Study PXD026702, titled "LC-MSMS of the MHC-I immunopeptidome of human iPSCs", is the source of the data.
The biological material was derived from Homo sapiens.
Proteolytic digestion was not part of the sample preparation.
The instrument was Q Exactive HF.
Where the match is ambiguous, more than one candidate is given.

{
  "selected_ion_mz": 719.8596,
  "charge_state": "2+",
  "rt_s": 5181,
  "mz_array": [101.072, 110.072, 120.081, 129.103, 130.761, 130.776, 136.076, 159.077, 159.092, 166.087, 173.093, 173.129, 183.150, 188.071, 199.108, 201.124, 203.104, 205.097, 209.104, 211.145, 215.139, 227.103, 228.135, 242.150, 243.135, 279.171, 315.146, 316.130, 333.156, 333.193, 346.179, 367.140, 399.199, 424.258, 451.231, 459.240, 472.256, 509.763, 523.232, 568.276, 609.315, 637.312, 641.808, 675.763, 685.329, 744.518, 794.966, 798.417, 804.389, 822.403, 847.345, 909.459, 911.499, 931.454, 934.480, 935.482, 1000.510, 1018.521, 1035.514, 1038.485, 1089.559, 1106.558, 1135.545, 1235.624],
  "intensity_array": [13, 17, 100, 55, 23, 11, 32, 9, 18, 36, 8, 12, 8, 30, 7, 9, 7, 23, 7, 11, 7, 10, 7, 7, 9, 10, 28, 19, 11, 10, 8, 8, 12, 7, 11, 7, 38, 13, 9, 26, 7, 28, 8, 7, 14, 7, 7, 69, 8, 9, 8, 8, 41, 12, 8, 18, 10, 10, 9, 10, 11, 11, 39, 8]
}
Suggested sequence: HALEWPSLTAQW
Certainty: firm, 99%
Also possible: none
PTMs: none
Monoisotopic mass: 1437.7041 Da
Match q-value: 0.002
Source protein: Histone-binding protein RBBP4 (RBBP4, Q09028)
Protein positions: 38-49
Residues whose order the peaks leave open: H1-A2, L3-E4, P6-L8, T9-A10
Assigned peaks:
101.07	Q immonium
110.07	H immonium
159.09	W immonium
205.10	y1
209.10	b2
315.15	y2-H2O
316.13	y2-NH3
333.16	y2
451.23	b4
609.32	a5
637.31	b5
934.48	b8
1106.56	b10